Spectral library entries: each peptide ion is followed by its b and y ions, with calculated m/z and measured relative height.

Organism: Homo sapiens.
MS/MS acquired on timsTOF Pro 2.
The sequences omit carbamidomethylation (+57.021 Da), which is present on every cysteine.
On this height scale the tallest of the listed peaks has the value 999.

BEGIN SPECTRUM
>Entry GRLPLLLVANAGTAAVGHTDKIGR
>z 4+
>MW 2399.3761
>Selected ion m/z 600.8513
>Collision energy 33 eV
Peak m/z | Height | assignment
--- | --- | ---
327.214 | 77 | b3
345.224 | 325 | y3
431.797 | 318 | b8²⁺
442.241 | 426 | y8²⁺
473.319 | 805 | y4
491.775 | 155 | y9²⁺
524.337 | 263 | b10²⁺
527.294 | 410 | y10²⁺
537.351 | 170 | b5
559.856 | 325 | b11²⁺
562.812 | 558 | y11²⁺
588.346 | 271 | y5
641.847 | 604 | y13²⁺
650.435 | 534 | b6
674.409 | 77 | b14²⁺
677.365 | 465 | y14²⁺
689.394 | 550 | y6
734.387 | 349 | y15²⁺
763.519 | 364 | b7
769.905 | 209 | y16²⁺
819.440 | 333 | y17²⁺
826.453 | 77 | y7
862.587 | 325 | b8
875.982 | 225 | y18²⁺
883.474 | 999 | y8
933.624 | 635 | b9
982.543 | 271 | y9
1053.580 | 108 | y10
1124.617 | 387 | y11
1282.686 | 85 | y13
END SPECTRUM

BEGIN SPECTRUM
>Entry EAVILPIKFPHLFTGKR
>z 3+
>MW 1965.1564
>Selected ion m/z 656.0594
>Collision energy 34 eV
Peak m/z | Height | assignment
--- | --- | ---
300.155 | 481 | b3
413.239 | 942 | b4
429.751 | 424 | y7²⁺
461.283 | 547 | y4
478.277 | 490 | y8²⁺
551.811 | 396 | y9²⁺
608.352 | 94 | y5
615.859 | 669 | y10²⁺
672.401 | 132 | y11²⁺
720.927 | 999 | y12²⁺
721.436 | 650 | y6
777.469 | 104 | y13²⁺
858.494 | 104 | y7
883.546 | 226 | y15²⁺
955.547 | 641 | y8
1102.616 | 94 | y9
1230.711 | 198 | y10
END SPECTRUM

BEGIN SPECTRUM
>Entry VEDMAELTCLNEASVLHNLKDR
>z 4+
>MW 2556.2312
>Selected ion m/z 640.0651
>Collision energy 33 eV
Peak m/z | Height | assignment
--- | --- | ---
344.145 | 266 | b3
391.717 | 457 | y6²⁺
418.241 | 244 | y3
475.186 | 733 | b4
497.793 | 106 | y8²⁺
531.325 | 223 | y4
541.309 | 999 | y9²⁺
546.223 | 478 | b5
576.828 | 414 | y10²⁺
641.349 | 287 | y11²⁺
645.368 | 106 | y5
675.265 | 670 | b6
698.371 | 957 | y12²⁺
754.913 | 425 | y13²⁺
782.427 | 531 | y6
788.349 | 223 | b7
834.928 | 138 | y14²⁺
885.452 | 223 | y15²⁺
889.397 | 595 | b8
895.511 | 106 | y7
994.579 | 244 | y8
1006.515 | 744 | y17²⁺
1049.428 | 606 | b9
1081.611 | 149 | y9
1107.554 | 414 | y19²⁺
1152.648 | 244 | y10
1508.818 | 340 | y13
END SPECTRUM

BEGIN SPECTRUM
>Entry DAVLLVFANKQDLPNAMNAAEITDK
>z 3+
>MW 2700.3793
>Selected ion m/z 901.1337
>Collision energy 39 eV
Peak m/z | Height | assignment
--- | --- | ---
262.140 | 403 | y2
286.140 | 355 | b3
363.187 | 634 | y3
399.224 | 403 | b4
476.271 | 221 | y4
512.308 | 615 | b5
605.314 | 471 | y5
611.376 | 288 | b6
637.806 | 999 | y12²⁺
657.856 | 778 | b12²⁺
676.351 | 442 | y6
694.348 | 346 | y13²⁺
714.398 | 500 | b13²⁺
747.388 | 384 | y7
758.445 | 317 | b7
829.482 | 288 | b8
855.465 | 596 | b16²⁺
861.431 | 826 | y8
943.525 | 106 | b9
972.478 | 230 | y18²⁺
992.472 | 336 | y9
1013.525 | 288 | b19²⁺
1046.012 | 394 | y19²⁺
1063.509 | 307 | y10
1071.620 | 106 | b10
1095.547 | 432 | y20²⁺
1152.089 | 230 | y21²⁺
1177.552 | 125 | y11
1208.631 | 106 | y22²⁺
1274.604 | 96 | y12
1314.705 | 653 | b12
1387.689 | 96 | y13
1427.789 | 192 | b13
1502.716 | 202 | y14
END SPECTRUM

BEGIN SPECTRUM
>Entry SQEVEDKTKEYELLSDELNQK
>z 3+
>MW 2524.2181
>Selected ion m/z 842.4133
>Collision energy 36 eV
Peak m/z | Height | assignment
--- | --- | ---
345.140 | 999 | b3
389.214 | 107 | y3
444.209 | 291 | b4
502.298 | 242 | y4
523.262 | 475 | b9²⁺
573.251 | 766 | b5
587.783 | 97 | b10²⁺
631.341 | 223 | y5
688.278 | 562 | b6
733.836 | 534 | b12²⁺
746.368 | 640 | y6
790.378 | 446 | b13²⁺
833.400 | 834 | y7
846.920 | 737 | b14²⁺
890.436 | 689 | b15²⁺
917.421 | 126 | b8
919.481 | 737 | y15²⁺
946.484 | 398 | y8
976.994 | 514 | y16²⁺
1041.516 | 233 | y17²⁺
1059.568 | 669 | y9
1091.050 | 233 | y18²⁺
1126.034 | 514 | b19²⁺
1155.571 | 679 | y19²⁺
1188.611 | 126 | y10
1337.622 | 233 | b11
1351.674 | 213 | y11
1692.833 | 252 | b14
END SPECTRUM

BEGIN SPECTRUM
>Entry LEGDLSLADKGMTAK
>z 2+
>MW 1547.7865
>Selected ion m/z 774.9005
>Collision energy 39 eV
Peak m/z | Height | assignment
--- | --- | ---
319.198 | 184 | y3
415.182 | 999 | b4
507.260 | 286 | y5
528.266 | 65 | b5
615.298 | 178 | b6
635.354 | 427 | y6
728.383 | 151 | b7
750.381 | 70 | y7
821.419 | 200 | y8
914.447 | 59 | b9
934.503 | 265 | y9
1021.535 | 254 | y10
1134.619 | 59 | y11
1230.604 | 151 | b12
1249.646 | 330 | y12
1306.667 | 227 | y13
1331.651 | 113 | b13
1402.688 | 211 | b14
1435.710 | 302 | y14
END SPECTRUM